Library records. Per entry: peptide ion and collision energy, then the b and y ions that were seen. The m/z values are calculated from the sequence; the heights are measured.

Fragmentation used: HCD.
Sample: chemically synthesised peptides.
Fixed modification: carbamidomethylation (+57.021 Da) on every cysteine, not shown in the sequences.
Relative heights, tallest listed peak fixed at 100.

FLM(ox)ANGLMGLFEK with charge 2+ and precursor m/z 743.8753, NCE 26
147.1128 12 y1+
261.1598 35 b2+
276.1554 14 y2+
408.1952 45 b3+
423.2238 39 y3+
479.2323 12 b4+
536.3079 8 y4+
593.3293 40 y5+
613.7990 50 y11++
650.2966 4 b6+
670.3411 22 y12++
724.3698 46 y6+
763.3807 6 b7+
837.4539 15 y7+
894.4753 59 y8+
951.4427 5 b9+
1008.5182 61 y9+
1064.5267 5 b10+
1079.5554 100 y10+
1211.5951 2 b11+
1226.5908 63 y11+
1339.6748 2 y12+
1340.6377 2 b12+

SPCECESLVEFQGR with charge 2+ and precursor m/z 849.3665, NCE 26
175.1190 6 y1+
185.0921 20 b2+
232.1404 36 y2+
345.1227 22 b3+
360.1990 29 y3+
474.1653 36 b4+
507.2674 56 y4+
612.7875 3 y10++
634.1960 18 b5+
636.3100 100 y5+
735.3784 65 y6+
757.3242 28 y12++
763.2385 25 b6+
805.8505 87 y13++
848.4625 34 y7+
850.2706 10 b7+
935.4945 75 y8+
963.3547 18 b8+
1062.4231 29 b9+
1064.5371 48 y9+
1191.4657 13 b10+
1224.5677 82 y10+
1338.5341 7 b11+
1353.6104 52 y11+
1466.5927 8 b12+
1513.6410 47 y12+
1523.6141 3 b13+

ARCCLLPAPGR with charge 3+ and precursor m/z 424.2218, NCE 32
165.1002 1 y3++
175.1190 10 y1+
228.1455 2 b2+
232.1404 1 y2+
249.1452 7 y5++
274.6070 3 b4++
329.1932 23 y3+
331.1491 2 b5++
387.6911 1 b6++
388.1761 3 b3+
400.2303 8 y4+
497.2831 100 y5+
548.2068 24 b4+
610.3671 2 y6+
661.2908 27 b5+
774.3749 6 b6+

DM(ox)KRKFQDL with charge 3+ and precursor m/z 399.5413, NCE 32
132.1019 100 y1+
247.1288 28 y2+
263.0696 9 b2+
391.1646 4 b3+
411.7182 17 b6++
475.7475 36 b7++
533.2609 38 b8++
547.2657 7 b4+
675.3607 17 b5+
822.4291 4 b6+

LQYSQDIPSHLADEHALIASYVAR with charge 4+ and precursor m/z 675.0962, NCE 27
175.1190 2 y1+
242.1499 74 b2+
246.1561 1 y2+
345.2245 2 y3+
405.2133 8 b3+
492.2453 2 b4+
508.2878 5 y4+
550.8142 4 y10++
555.9617 2 y15+++
578.9409 3 b15+++
584.9724 1 y16+++
585.2829 1 b10++
595.3198 14 y5+
602.6199 5 b16+++
615.3355 16 y11++
617.3234 17 y17+++
620.3038 1 b5+
640.3146 4 b17+++
655.0181 18 y18+++
666.3569 35 y6+
672.8489 1 y12++
677.3435 1 b12++
678.0093 2 b18+++
693.3604 6 y19+++
701.6884 1 b19+++
708.3675 5 y13++
730.6990 9 b20+++
734.8570 1 b13++
735.3308 8 b6+
736.0466 8 y20+++
764.9095 6 y14++
765.0573 29 y21+++
779.4410 26 y7+
799.3783 1 b14++
819.4117 100 y22+++
833.4390 5 y15++
848.4149 2 b7+
862.0978 4 y23+++
867.9077 1 b15++
876.9550 5 y16++
892.5251 18 y8+
903.4263 1 b16++
925.4814 79 y17++
959.9683 1 b17++
963.5622 10 y9+
982.0234 6 y18++
1039.5369 8 y19++
1095.5449 2 b20++
1100.6211 1 y10+
1103.5662 2 y20++
1147.0822 2 y21++
1344.6907 1 y12+
1415.7278 1 y13+

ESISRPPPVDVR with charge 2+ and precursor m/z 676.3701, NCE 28
175.1190 8 y1+
217.0819 1 b2+
274.1874 100 y2+
390.2242 1 y7++
573.2991 11 b5+
611.8488 6 y11++
779.4410 13 y7+
1078.5527 85 b10+
1177.6212 3 b11+

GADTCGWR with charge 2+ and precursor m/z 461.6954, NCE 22
129.0659 42 b2+
175.1190 13 y1+
244.0928 30 b3+
289.6288 5 y4++
340.1527 13 y5++
345.1405 24 b4+
361.1983 7 y2+
397.6661 33 y6++
418.2197 50 y3+
433.1847 8 y7++
505.1711 8 b5+
562.1926 2 b6+
578.2504 75 y4+
679.2980 59 y5+
748.2719 3 b7+
794.3250 100 y6+

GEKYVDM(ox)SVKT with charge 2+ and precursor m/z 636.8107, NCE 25
120.0655 6 y1+
187.0713 5 b2+
248.1605 59 y2+
315.1663 19 b3+
347.2289 4 y3+
434.2609 9 y4+
478.2296 36 b4+
543.7786 90 y9++
577.2816 48 b10++
577.2980 48 b5+
581.2963 53 y5+
608.2999 6 y10++
692.3250 54 b6+
696.3232 44 y6+
795.3917 54 y7+
926.3924 14 b8+
958.4550 100 y8+
1025.4608 87 b9+
1086.5499 12 y9+

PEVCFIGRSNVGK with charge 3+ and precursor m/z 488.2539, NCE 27
147.1128 19 y1+
204.1343 17 y2+
227.1026 45 b2+
326.1711 11 b3+
480.2420 3 b8++
486.2017 4 b4+
489.2800 18 y9++
569.2953 42 y10++
580.7795 21 b10++
618.8295 100 y11++
630.3137 3 b11++
633.2701 4 b5+
658.8244 9 b12++
683.3508 90 y12++
717.4002 13 y7+
977.5527 5 y9+

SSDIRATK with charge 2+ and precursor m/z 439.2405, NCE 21
147.1128 100 y1+
175.0713 22 b2+
290.0983 26 b3+
294.6950 18 y5++
352.2085 18 y6++
395.7245 31 y7++
588.3828 26 y5+
703.4097 39 y6+
731.3682 25 b7+

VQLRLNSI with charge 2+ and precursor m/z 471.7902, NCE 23
132.1019 13 y1+
219.1339 27 y2+
228.1343 70 b2+
305.7054 1 b5++
333.1768 3 y3+
341.2183 5 b3+
362.7269 9 b6++
406.2429 28 b7++
422.2560 15 y7++
446.2609 3 y4+
497.3195 8 b4+
602.3621 16 y5+
610.4035 7 b5+
715.4461 100 y6+
724.4464 26 b6+
811.4785 21 b7+
843.5047 18 y7+